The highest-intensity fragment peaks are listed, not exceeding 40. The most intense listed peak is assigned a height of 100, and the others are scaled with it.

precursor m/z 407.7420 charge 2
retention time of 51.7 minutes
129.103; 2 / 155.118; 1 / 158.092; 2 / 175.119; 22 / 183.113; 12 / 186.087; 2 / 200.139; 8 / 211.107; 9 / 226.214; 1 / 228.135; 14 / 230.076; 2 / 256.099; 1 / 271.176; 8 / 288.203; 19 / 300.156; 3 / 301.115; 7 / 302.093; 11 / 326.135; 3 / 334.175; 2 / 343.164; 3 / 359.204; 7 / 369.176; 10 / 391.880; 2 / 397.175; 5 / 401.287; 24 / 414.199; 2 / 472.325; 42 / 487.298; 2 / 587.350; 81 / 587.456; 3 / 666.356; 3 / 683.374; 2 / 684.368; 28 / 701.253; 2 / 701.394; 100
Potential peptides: {"INDAILR": "near certain, 99%"}
Modified residues: none
Share of listed intensity explained: 86%
Bond coverage: 6 of 6
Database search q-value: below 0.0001
Taxon: Liquorilactobacillus hordei
Observed mass: 813.469 Da
Residues the ladder does not order: none
Peak labels:
158.092  y1-NH3
175.119  y1
200.139  a2
211.107  b2-NH3
228.135  b2
230.076  int. ND
271.176  y2-NH3
288.203  y2
300.156  int. DAI
301.115  int. NDA
326.135  b3-NH3
343.164  b3
397.175  b4-NH3
401.287  y3
414.199  b4
472.325  y4
587.350  y5
684.368  y6-NH3
701.394  y6

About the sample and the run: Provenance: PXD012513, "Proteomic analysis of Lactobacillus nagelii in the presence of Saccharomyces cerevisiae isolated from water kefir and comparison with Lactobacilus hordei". Sample details: organism: Liquorilactobacillus hordei; strain: TMW 1.1822; material: whole culture cells; treatment: none (single culture); time: 10 hour; medium: water kefir medium. The peptides result from digestion with trypsin. Acquired on Q Exactive HF with HCD.